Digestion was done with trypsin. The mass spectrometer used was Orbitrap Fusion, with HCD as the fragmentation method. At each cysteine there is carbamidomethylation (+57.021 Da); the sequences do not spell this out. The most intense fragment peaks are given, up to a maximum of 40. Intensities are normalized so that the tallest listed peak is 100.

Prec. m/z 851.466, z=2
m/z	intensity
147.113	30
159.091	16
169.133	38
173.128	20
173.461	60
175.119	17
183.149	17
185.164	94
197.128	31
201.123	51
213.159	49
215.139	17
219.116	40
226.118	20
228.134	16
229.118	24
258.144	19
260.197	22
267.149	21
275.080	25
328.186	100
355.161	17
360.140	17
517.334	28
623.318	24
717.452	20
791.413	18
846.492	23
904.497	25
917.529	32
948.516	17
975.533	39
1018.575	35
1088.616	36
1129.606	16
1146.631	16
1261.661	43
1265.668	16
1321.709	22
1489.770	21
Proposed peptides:
1. IVDIDQTAESISAVLK (almost certain)
Mods: none | Bonds covered: 11 of 15 | Observed mass: 1700.917 Da | Residues the ladder does not order: I1-V2, S10-I11, S12-V14
Assignments:
| m/z | ion |
|---|---|
| 147.11 | y1 |
| 173.13 | internal-SI-CO |
| 185.16 | a2 |
| 201.12 | internal-SI |
| 213.16 | b2 |
| 229.12 | internal-DI |
| 258.14 | internal-SAV |
| 260.20 | y2 |
| 328.19 | b3 |
| 517.33 | y5 |
| 717.45 | y7 |
| 846.49 | y8 |
| 917.53 | y9 |
| 1018.58 | y10 |
| 1129.61 | y11-NH3 |
| 1146.63 | y11 |
| 1261.66 | y12 |
| 1489.77 | y14 |